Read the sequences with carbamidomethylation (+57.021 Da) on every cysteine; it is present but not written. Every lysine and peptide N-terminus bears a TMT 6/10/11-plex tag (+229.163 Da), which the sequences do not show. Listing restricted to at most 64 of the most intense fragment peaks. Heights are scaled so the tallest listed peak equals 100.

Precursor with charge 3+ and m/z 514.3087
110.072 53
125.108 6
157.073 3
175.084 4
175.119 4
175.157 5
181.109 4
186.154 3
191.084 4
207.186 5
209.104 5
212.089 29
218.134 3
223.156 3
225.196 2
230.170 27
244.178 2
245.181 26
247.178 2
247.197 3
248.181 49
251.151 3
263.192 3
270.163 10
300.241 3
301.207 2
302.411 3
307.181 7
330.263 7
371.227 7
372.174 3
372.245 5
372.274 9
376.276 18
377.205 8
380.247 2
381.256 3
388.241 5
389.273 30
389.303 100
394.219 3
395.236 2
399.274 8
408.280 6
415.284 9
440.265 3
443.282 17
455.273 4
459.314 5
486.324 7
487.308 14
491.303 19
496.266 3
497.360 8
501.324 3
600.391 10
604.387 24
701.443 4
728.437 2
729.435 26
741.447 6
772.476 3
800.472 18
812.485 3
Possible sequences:
1) GTVIEAHLDK - 99%
Modified residues: only the fixed ones
Molecular formula: C63[13C]8H119N15[15N]2O20
Theoretical neutral mass: 1539.9026 Da
Mass error: +1.1 ppm
Cleavages seen: 8 of 9
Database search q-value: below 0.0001
Observed mass: 1539.904 Da
Peaks accounted for:
y1 376.28
y2 491.30
y3 604.39
y4 741.45
y4++ 371.23
y5 812.49
b2 388.24
b3 487.31
b4 600.39
b5 729.44
b6 800.47
a3 459.31
a5 701.44
a6 772.48
imm(H) 110.07
intact tag 230.17

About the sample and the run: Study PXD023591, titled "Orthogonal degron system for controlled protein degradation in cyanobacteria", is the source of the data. The sample analysed here came from Synechococcus elongatus PCC 7942 = FACHB-805. Sample conditions: strain: PCC 7942; method: TMT labelling, nanoLC-MS/MS Q Exactive HF-X, HCD DDA; mixed conditions: uninduced, 2 h induced, 4 h induced degron system (3 replicates each). Peptides were produced with trypsin as the protease.